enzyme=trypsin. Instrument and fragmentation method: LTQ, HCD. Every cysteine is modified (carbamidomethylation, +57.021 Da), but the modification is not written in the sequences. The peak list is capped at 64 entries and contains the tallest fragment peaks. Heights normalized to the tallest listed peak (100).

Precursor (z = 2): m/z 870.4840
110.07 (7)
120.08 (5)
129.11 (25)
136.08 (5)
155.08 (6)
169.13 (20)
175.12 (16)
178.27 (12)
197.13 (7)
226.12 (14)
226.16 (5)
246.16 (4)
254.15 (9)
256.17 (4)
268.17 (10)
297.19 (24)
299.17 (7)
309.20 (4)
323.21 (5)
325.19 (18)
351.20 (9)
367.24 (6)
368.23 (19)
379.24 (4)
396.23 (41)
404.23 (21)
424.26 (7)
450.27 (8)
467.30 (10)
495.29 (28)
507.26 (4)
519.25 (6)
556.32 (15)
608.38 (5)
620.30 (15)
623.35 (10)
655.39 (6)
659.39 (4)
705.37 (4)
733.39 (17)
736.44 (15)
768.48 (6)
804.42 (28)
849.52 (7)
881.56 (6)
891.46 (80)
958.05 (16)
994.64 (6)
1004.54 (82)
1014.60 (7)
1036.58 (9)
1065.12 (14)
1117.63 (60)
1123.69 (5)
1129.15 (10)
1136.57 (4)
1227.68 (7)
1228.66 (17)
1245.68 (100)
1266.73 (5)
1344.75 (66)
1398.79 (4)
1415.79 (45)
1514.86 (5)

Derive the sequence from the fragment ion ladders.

The uncharged mass of the precursor at m/z 870.4840 (2+) is 1738.953 Da.

y series | from C-terminus | start H2O + H+ (19.018):
y1 175.12: +156.10 = R
y2 246.16: +71.04 = A
y4 404.23: +158.07 = maybe A + S, or G + T; order not shown
y5 519.25: +115.02 = D
y6 620.30: +101.05 = T
y7 733.39: +113.09 = L/I
y8 804.42: +71.03 = A
y9 891.46: +87.04 = S
y10 1004.54: +113.08 = L/I
y11 1117.63: +113.09 = L/I
y12 1245.68: +128.05 = Q
y13 1344.75: +99.07 = V
y14 1415.79: +71.04 = A
y15 1514.86: +99.07 = V
Beyond the last y ion, up to the whole peptide (MH+): 225.10 = maybe P + Q; order not shown

b series, read from the N-terminus, beginning at a proton (1.007):
b(n) 226.12: +225.11 = maybe P + Q; order not shown
b(n) 325.19: +99.07 = V
b(n) 396.23: +71.04 = A
b(n) 495.29: +99.06 = V
b(n) 623.35: +128.06 = Q
b(n) 736.44: +113.09 = L/I
b(n) 849.52: +113.08 = L/I

From these steps alone: (225.11 Da)VAVQLLSALTD(158.07 Da)AR. L stands for leucine or isoleucine, which have the same mass.

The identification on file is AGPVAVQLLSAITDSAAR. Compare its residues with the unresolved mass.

The gap of 225.11 is AGP, calculated 225.111.
The gap of 158.07 is SA, calculated 158.069.
The whole peptide comes to 1738.958 Da, against 1738.953 measured.

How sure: 99%
Fragment assignments:
mz,ion
155.08,internal GP
169.13,internal PV-CO
175.12,y1
197.13,internal PV
226.12,b3
246.16,y2
254.15,internal GPV
268.17,internal PVA
297.19,a4
299.17,internal AVQ
325.19,b4
367.24,internal PVAV
368.23,a5
396.23,b5
404.23,y4
467.30,a6
495.29,b6
519.25,y5
608.38,internal PVAVQL
620.30,y6
623.35,b7
733.39,y7
736.44,b8
804.42,y8
849.52,b9
891.46,y9
1004.54,y10
1117.63,y11
1227.68,y12-H2O
1228.66,y12-NH3
1245.68,y12
1344.75,y13
1415.79,y14
1514.86,y15